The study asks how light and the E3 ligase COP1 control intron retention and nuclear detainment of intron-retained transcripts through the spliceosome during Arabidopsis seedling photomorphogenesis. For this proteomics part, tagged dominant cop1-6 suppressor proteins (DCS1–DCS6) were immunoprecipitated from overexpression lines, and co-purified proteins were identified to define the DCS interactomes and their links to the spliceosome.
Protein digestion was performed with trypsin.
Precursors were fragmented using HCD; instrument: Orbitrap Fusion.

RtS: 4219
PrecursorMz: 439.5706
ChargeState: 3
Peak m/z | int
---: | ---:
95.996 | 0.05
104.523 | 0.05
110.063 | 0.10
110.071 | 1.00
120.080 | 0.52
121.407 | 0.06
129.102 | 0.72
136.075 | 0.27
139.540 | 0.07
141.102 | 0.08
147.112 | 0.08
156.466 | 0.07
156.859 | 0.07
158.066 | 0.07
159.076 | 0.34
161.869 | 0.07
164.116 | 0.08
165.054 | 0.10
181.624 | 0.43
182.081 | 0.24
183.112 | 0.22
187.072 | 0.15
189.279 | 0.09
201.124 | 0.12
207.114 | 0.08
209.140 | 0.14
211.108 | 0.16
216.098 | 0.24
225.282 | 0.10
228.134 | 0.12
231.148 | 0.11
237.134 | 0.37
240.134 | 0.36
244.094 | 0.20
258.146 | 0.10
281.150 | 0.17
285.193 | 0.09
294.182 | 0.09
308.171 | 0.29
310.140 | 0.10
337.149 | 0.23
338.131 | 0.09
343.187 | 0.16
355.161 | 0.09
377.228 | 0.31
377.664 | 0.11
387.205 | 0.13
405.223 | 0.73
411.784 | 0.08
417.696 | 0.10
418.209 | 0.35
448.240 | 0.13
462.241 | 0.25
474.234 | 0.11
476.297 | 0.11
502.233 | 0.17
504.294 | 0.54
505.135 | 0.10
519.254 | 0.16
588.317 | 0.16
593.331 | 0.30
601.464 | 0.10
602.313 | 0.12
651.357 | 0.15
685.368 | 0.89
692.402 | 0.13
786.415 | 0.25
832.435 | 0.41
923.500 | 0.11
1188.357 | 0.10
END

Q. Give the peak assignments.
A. {"182.081": "y1 +Y", "281.150": "y2 +V", "418.209": "y3 +H", "588.317": "y5 +GL", "685.368": "y6 +P", "343.187": "y6^2", "832.435": "y7 +F", "602.313": "y10^2 +NEK", "228.134": "b2 +LN", "786.415": "b7", "211.108": "b2-NH3", "308.171": "int. GLH", "405.223": "int. PGLH", "504.294": "int. PGLHV", "519.254": "int. NEKF", "110.071": "Imm-H", "120.080": "Imm-F", "136.075": "Imm-Y"}

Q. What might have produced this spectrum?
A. LNEKFPGLHVY (firm)

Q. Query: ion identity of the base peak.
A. The ion observed at m/z 110.071 is Imm-H. It represents the immonium ion of histidine.

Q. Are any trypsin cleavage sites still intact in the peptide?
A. Missed cleavage count: 1; located after K4.

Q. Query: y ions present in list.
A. y1, y2, y3, y5, y6, y7 and y10.

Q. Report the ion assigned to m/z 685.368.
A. You are looking at y6 at m/z 685.368, which corresponds to the last 6 residues (PGLHVY), charge 1+.